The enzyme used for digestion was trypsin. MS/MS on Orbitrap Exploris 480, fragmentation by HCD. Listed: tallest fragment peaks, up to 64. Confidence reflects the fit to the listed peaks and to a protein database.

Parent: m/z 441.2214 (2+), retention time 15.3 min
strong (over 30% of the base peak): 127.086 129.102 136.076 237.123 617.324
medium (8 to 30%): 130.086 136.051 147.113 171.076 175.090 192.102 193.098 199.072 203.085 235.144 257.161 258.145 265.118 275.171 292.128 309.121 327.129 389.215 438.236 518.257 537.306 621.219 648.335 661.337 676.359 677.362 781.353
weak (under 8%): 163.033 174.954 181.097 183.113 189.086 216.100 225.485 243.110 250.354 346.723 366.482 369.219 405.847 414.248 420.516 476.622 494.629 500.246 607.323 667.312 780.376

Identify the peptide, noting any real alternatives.
TYVENQK
Chance of being right: 99%
Competing matches: none close

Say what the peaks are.
ion	m/z
y1-H2O+	129.10
y1-NH3+	130.09
Y immonium	136.08
y1+	147.11
a2+	237.12
int(NQ)	243.11
y2-H2O+	257.16
y2-NH3+	258.15
b2+	265.12
y2+	275.17
y3+	389.22
y4-H2O+	500.25
y4+	518.26
y5+	617.32